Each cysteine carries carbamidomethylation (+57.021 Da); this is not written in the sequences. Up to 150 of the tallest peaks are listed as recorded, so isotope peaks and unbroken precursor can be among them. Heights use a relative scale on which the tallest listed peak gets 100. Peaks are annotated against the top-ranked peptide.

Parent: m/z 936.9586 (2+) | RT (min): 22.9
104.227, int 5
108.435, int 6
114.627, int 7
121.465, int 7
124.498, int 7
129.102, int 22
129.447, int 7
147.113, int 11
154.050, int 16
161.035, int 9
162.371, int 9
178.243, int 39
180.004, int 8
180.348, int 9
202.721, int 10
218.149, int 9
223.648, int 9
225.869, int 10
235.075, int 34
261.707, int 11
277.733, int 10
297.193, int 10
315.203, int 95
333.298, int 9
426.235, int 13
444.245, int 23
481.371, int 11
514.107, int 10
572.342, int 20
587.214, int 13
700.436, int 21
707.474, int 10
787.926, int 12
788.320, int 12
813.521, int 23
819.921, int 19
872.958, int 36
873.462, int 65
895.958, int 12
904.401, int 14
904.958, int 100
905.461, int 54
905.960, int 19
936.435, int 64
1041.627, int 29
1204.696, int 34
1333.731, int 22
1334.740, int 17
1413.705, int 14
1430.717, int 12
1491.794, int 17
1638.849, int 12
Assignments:
m/z 147.113: y1+
m/z 218.149: y2+
m/z 315.203: y3+
m/z 444.245: y4+
m/z 572.342: y5+
m/z 700.436: y6+
m/z 813.521: y7+
m/z 1041.627: y9+
m/z 1204.696: y10+
m/z 1333.731: y11+
m/z 1491.794: y13+
m/z 1638.849: y14+
m/z 819.921: y14++
m/z 235.075: b2+
m/z 129.102: y1-H2O+
m/z 297.193: y3-H2O+
m/z 426.235: y4-H2O+
m/z 787.926: y14-CH4SO++
m/z 904.958: precursor-CH4SO++
m/z 905.461: precursor-CH4SO++ isotope
m/z 905.960: precursor-CH4SO++ 2nd isotope
m/z 1334.740: y11+ isotope
Candidate sequences:
1. SM(+15.99)M(+15.99)GTEYEVIKKEPAK - 99%
Elemental formula: C80H133N19O28S2
Mass error: +0.9 ppm
Matched intensity: 57%
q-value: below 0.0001
Order not fixed by the main ion series: S1-M2, G4-T5, E8-V9

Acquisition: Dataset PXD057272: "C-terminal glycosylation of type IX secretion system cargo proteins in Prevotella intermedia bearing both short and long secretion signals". Derived from Prevotella intermedia ATCC 25611 = DSM 20706. The sample: strain: ATCC 25611; medium: brain-heart infusion and tryptic soy broth with hemin, vitamin K and cysteine; time: 24 h growth. Protein cleavage by trypsin. For these measurements the instrument was Orbitrap Fusion Lumos.